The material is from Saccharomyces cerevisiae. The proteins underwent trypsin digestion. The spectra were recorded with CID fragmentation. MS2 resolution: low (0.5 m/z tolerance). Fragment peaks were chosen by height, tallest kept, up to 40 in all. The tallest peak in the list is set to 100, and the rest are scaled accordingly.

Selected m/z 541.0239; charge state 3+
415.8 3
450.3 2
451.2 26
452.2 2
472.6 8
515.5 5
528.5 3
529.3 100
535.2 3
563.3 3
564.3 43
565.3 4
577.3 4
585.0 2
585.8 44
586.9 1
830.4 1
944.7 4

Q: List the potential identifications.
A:
1) (+304.21)-IVALENILK(+304.21) | 0.99

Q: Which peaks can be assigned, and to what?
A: 529.3 is b7(2+), 585.8 is b8(2+), 564.3 is y2, 451.2 is y1, 472.6 is b6(2+), 944.7 is b6, 565.3 is y2 isotope, 415.8 is b5(2+), 535.2 is prec-H2O(3+), 452.2 is y1 isotope, 830.4 is b5

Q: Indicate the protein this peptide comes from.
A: Golgin IMH1 (IMH1, Q06704), residues 185 to 193.